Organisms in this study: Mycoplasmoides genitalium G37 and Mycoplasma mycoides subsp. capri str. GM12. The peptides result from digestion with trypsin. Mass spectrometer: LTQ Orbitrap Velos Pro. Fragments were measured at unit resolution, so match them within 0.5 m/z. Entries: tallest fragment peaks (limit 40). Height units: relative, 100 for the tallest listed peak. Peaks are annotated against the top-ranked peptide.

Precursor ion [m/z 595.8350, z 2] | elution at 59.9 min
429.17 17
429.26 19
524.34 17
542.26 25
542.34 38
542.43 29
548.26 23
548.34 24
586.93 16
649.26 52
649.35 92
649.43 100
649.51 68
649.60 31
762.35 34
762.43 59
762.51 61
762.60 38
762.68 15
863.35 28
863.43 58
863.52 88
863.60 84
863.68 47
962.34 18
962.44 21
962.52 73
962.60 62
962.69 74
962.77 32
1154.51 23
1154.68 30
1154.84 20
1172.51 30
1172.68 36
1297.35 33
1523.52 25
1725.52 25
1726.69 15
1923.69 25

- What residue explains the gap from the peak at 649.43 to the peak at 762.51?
  A gap of 113.08 fits leucine or isoleucine (L/I), residue mass 113.08.

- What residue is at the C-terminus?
  Residue: lysine (K).

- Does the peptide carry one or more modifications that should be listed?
  None to report.

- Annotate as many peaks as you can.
  548.34: y5, 649.43: y6 +T, 762.51: y7 +L, 863.52: y8 +T, 962.69: y9 +V, 429.26: b4, 542.34: b5 +L, 524.34: b5-H2O, 586.93: precursor-H2O++

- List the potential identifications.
  IDVTLTNSSLK [99%]

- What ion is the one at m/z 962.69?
  m/z 962.69 = y9; the last 9 residues (VTLTNSSLK), charge 1+.

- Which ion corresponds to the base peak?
  The peak at m/z 649.43 is the ion y6, which here means the last 6 residues (TNSSLK), charge 1+.

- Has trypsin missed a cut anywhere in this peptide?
  None were missed.